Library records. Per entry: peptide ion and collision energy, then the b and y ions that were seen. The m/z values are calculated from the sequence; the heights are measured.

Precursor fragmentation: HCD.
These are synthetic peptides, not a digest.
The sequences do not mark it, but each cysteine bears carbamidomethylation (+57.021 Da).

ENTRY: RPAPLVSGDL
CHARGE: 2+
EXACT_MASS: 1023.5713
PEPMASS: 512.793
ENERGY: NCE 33
> 132.102,"0.430" [y1]
> 247.129,"0.370" [y2]
> 254.161,"0.090" [b2]
> 268.171,"0.010" [b5²⁺]
> 304.150,"0.050" [y3]
> 317.705,"0.050" [b6²⁺]
> 325.198,"0.150" [b3]
> 361.221,"0.050" [b7²⁺]
> 391.182,"0.090" [y4]
> 422.251,"0.020" [b4]
> 490.251,"0.020" [y5]
> 535.335,"0.800" [b5]
> 634.404,"1.000" [b6]
> 700.388,"0.020" [y7]
> 721.436,"0.300" [b7]
> 778.457,"0.320" [b8]
> 893.484,"0.920" [b9]
//

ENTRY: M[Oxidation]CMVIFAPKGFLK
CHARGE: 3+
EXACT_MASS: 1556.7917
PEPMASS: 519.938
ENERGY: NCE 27
> 147.113,"0.479" [y1]
> 260.197,"0.083" [y2]
> 308.073,"0.312" [b2]
> 345.221,"0.625" [y6²⁺]
> 380.739,"0.188" [y7²⁺]
> 439.114,"0.229" [b3]
> 454.274,"0.354" [y8²⁺]
> 464.287,"0.104" [y4]
> 510.816,"0.604" [y9²⁺]
> 538.182,"0.271" [b4]
> 560.350,"0.938" [y10²⁺]
> 592.382,"0.062" [y5]
> 625.870,"1.000" [y11²⁺]
> 651.266,"0.312" [b5]
> 689.434,"0.875" [y6]
> 705.885,"0.396" [y12²⁺]
> 760.472,"0.333" [y7]
> 798.335,"0.146" [b6]
> 869.372,"0.062" [b7]
> 907.540,"0.396" [y8]
> 1020.624,"0.125" [y9]
> 1119.693,"0.062" [y10]
//

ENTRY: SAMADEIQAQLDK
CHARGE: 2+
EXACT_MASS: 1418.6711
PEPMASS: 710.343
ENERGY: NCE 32
> 147.113,"0.120" [y1]
> 159.076,"0.400" [b2]
> 262.140,"0.280" [y2]
> 290.117,"0.560" [b3]
> 361.154,"0.140" [b4]
> 375.224,"0.300" [y3]
> 408.235,"0.010" [y7²⁺]
> 476.181,"0.080" [b5]
> 503.282,"0.260" [y4]
> 574.320,"0.560" [y5]
> 605.224,"0.110" [b6]
> 631.308,"0.020" [y11²⁺]
> 702.378,"0.590" [y6]
> 718.308,"0.040" [b7]
> 815.462,"0.510" [y7]
> 917.403,"0.020" [b9]
> 944.505,"0.340" [y8]
> 1059.532,"1.000" [y9]
> 1130.569,"0.930" [y10]
> 1261.609,"0.220" [y11]
//

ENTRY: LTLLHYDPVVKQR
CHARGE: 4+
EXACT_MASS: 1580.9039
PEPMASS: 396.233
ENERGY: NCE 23
> 215.139,"0.100" [b2]
> 216.140,"0.020" [y3²⁺]
> 265.674,"0.020" [y4²⁺]
> 303.178,"0.020" [y2]
> 363.735,"0.480" [y6²⁺]
> 381.209,"0.130" [y9³⁺]
> 418.903,"0.140" [y10³⁺]
> 431.272,"0.060" [y3]
> 456.598,"0.390" [y11³⁺]
> 490.281,"1.000" [y12³⁺]
> 502.780,"0.090" [y8²⁺]
> 530.341,"0.080" [y4]
> 571.309,"0.140" [y9²⁺]
> 627.851,"0.080" [y10²⁺]
> 726.462,"0.010" [y6]
//

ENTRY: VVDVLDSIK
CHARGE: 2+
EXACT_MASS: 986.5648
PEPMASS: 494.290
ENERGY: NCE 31
> 147.113,"0.030" [y1]
> 199.144,"0.240" [b2]
> 260.197,"0.030" [y2]
> 314.171,"0.110" [b3]
> 347.229,"0.100" [y3]
> 462.256,"0.090" [y4]
> 575.340,"0.160" [y5]
> 674.408,"0.140" [y6]
> 789.435,"1.000" [y7]
> 888.504,"0.180" [y8]
//

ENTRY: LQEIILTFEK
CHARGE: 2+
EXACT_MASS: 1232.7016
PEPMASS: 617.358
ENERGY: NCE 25
> 147.113,"0.020" [y1]
> 242.150,"0.530" [b2]
> 276.155,"0.020" [y2]
> 371.193,"0.220" [b3]
> 423.224,"0.050" [y3]
> 484.277,"0.090" [b4]
> 524.271,"0.120" [y4]
> 560.816,"0.100" [y9²⁺]
> 597.361,"0.040" [b5]
> 637.356,"0.170" [y5]
> 710.445,"0.010" [b6]
> 750.440,"0.270" [y6]
> 863.524,"0.250" [y7]
> 992.566,"1.000" [y8]
> 1120.625,"0.040" [y9]
//

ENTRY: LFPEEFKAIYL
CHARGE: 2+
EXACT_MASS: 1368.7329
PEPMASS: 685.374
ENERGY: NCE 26
> 132.102,"0.040" [y1]
> 261.160,"0.090" [b2]
> 295.165,"0.130" [y2]
> 555.297,"1.000" [y9²⁺]
> 607.381,"0.020" [y5]
> 628.832,"0.050" [y10²⁺]
> 754.450,"0.030" [y6]
> 883.492,"0.070" [y7]
> 962.498,"0.020" [b8]
> 1012.535,"0.040" [y8]
> 1075.582,"0.050" [b9]
> 1109.588,"0.210" [y9]
> 1238.646,"0.010" [b10]
//

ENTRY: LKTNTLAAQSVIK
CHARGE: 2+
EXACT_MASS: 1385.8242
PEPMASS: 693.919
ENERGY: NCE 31
> 147.113,"0.390" [y1]
> 242.186,"0.690" [b2]
> 260.197,"0.260" [y2]
> 343.234,"0.110" [b3]
> 446.297,"0.140" [y4]
> 457.277,"0.070" [b4]
> 514.790,"0.070" [b10²⁺]
> 558.325,"0.050" [b5]
> 574.356,"0.120" [y5]
> 637.377,"0.530" [y12²⁺]
> 645.393,"0.270" [y6]
> 671.409,"0.080" [b6]
> 716.430,"0.450" [y7]
> 813.483,"0.060" [b8]
> 829.514,"0.270" [y8]
> 1028.573,"0.060" [b10]
> 1044.605,"0.330" [y10]
> 1127.642,"0.300" [b11]
> 1145.652,"1.000" [y11]
//

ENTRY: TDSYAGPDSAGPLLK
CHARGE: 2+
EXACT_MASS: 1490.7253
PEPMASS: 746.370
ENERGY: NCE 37
> 147.113,"0.090" [y1]
> 217.082,"0.620" [b2]
> 260.197,"0.190" [y2]
> 304.114,"0.500" [b3]
> 449.256,"0.080" [y9²⁺]
> 467.177,"0.030" [b4]
> 470.334,"0.420" [y4]
> 527.355,"0.480" [y5]
> 538.214,"0.030" [b5]
> 598.392,"0.170" [y6]
> 685.424,"0.400" [y7]
> 800.451,"0.150" [y8]
> 897.504,"0.470" [y9]
> 954.525,"1.000" [y10]
> 1025.563,"0.560" [y11]
> 1188.626,"0.030" [y12]
> 1275.658,"0.070" [y13]
//

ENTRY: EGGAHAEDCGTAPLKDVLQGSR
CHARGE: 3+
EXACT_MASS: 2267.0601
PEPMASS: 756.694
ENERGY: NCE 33
> 175.119,"0.200" [y1]
> 187.071,"0.050" [b2]
> 244.093,"0.040" [b3]
> 319.172,"0.170" [y3]
> 447.231,"0.150" [y4]
> 451.756,"0.220" [y8²⁺]
> 452.189,"0.180" [b5]
> 508.298,"0.060" [y9²⁺]
> 523.226,"0.160" [b6]
> 543.201,"0.060" [b11²⁺]
> 556.825,"0.630" [y10²⁺]
> 560.315,"0.320" [y5]
> 592.343,"0.210" [y11²⁺]
> 659.383,"0.380" [y6]
> 767.295,"0.090" [b8]
> 774.410,"0.850" [y7]
> 808.907,"0.110" [y15²⁺]
> 873.428,"0.200" [y16²⁺]
> 902.505,"0.580" [y8]
> 908.947,"0.350" [y17²⁺]
> 927.326,"0.050" [b9]
> 977.476,"0.090" [y18²⁺]
> 984.348,"0.090" [b10]
> 1015.589,"0.250" [y9]
> 1085.395,"0.090" [b11]
> 1112.642,"1.000" [y10]
> 1156.432,"0.240" [b12]
> 1341.749,"0.070" [y13]
//

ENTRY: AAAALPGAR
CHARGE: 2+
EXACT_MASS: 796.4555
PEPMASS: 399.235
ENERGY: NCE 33
> 143.081,"0.440" [b2]
> 175.119,"0.120" [y1]
> 200.619,"0.090" [y4²⁺]
> 214.119,"0.400" [b3]
> 257.161,"0.090" [y5²⁺]
> 285.156,"0.130" [b4]
> 303.178,"0.040" [y3]
> 400.230,"1.000" [y4]
> 513.314,"0.250" [y5]
> 584.352,"0.340" [y6]
> 655.389,"0.440" [y7]
> 726.426,"0.040" [y8]
//

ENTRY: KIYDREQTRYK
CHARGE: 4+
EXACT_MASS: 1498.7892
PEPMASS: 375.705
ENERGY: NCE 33
> 147.113,"0.030" [y1]
> 310.176,"0.030" [y2]
> 327.514,"0.010" [y7³⁺]
> 420.211,"0.070" [y9³⁺]
> 457.905,"0.020" [y10³⁺]
> 466.277,"0.010" [y3]
> 490.767,"0.140" [y7²⁺]
> 517.767,"0.010" [b8²⁺]
> 548.281,"0.370" [y8²⁺]
> 567.325,"0.040" [y4]
> 629.812,"1.000" [y9²⁺]
> 695.383,"0.030" [y5]
> 824.426,"0.030" [y6]
//